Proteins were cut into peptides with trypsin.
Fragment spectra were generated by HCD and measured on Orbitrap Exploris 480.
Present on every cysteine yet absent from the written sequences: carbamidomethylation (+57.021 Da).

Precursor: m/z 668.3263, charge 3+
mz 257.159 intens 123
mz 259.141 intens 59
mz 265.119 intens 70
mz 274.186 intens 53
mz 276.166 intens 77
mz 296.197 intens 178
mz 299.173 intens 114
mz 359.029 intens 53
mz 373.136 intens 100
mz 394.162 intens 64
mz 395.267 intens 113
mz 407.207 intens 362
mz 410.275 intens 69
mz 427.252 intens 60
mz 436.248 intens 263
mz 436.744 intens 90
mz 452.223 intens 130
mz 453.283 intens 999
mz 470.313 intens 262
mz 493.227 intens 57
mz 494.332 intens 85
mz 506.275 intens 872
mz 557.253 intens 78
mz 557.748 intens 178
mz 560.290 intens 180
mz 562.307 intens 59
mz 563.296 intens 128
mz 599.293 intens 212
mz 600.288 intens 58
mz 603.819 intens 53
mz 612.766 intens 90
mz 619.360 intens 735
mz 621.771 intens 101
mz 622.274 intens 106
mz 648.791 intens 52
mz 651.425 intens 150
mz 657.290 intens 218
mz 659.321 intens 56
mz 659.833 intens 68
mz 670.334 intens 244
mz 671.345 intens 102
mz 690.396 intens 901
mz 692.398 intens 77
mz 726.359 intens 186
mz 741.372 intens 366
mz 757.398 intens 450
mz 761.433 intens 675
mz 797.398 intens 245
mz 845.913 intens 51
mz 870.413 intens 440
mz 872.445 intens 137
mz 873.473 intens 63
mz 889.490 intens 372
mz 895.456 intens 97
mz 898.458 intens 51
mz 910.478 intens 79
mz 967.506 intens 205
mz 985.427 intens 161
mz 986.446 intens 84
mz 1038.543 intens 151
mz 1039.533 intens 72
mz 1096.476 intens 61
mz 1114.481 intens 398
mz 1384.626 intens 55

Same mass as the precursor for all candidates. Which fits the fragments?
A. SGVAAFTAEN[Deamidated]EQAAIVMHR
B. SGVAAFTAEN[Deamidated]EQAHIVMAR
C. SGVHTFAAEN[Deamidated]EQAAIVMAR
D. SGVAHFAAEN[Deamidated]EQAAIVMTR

Answer: D
b and y ion matches: 0 for A, 0 for B, 0 for C and 19 for D.

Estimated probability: 99%
Fragment ions: y(2) (276.166), y(3) (407.207), y(4) (506.275), y(5) (619.360), y(6) (690.396), y(7) (761.433), y(8) (889.490), b(5) (452.223), b(6) (599.293), b(7) (670.334), b(8) (741.372), b(9) (870.413), b(10) (985.427), b(10)(2+) (493.227), b(11) (1114.481), b(11)(2+) (557.748), b(12)(2+) (621.771), b(13)(2+) (657.290), b(14) (1384.626), y(2)-NH3 (259.141), y(8)-H2O(2+) (436.248), b(11)-H2O (1096.476), b(12)-H2O(2+) (612.766), internal N[Deamidated]EQ (373.136), b(12)(2+) iso1 (622.274)